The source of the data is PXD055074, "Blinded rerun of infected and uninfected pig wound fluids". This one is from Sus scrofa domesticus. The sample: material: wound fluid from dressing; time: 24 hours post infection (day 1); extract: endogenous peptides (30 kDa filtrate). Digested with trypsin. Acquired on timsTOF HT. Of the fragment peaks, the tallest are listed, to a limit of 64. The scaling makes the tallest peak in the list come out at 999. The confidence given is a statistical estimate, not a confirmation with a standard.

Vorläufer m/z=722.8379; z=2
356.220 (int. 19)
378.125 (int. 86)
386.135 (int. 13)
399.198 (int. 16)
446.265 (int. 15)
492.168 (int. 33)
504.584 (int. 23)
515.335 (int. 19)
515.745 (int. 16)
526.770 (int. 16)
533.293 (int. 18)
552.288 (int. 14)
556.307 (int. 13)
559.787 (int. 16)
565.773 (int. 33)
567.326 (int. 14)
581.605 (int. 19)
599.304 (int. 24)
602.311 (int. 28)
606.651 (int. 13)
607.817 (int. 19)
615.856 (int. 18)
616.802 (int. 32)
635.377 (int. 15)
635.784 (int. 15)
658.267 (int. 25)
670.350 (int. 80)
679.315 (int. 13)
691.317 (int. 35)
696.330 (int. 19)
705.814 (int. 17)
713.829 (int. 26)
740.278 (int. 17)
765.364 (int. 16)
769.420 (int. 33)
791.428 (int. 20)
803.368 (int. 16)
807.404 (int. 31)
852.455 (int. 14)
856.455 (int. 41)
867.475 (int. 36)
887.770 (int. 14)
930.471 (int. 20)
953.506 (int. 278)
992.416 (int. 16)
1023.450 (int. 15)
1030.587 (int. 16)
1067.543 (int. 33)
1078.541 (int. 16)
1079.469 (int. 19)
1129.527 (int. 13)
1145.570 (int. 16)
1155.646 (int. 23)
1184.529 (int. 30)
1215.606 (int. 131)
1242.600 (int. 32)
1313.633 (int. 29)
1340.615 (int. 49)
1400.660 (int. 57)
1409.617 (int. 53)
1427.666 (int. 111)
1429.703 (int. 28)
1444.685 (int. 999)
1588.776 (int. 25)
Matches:
1. DDFNPSVHASLDK	99%
Calculated mass: 1443.6630 Da
Precursor mass error: -1.2 ppm
Cleavages seen: 7 of 12
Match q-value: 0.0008
Neutral mass: 1443.661 Da
Peptide ends: one end was not made by the enzyme
Residues whose order the peaks leave open: A9-K13
Assigned peaks:
533.293  y5
670.350  y6
769.420  y7
856.455  y8
953.506  y9
1067.543  y10
607.817  y11^2
378.125  b3
492.168  b4
599.304  y11-NH3^2
713.829  p-H2O^2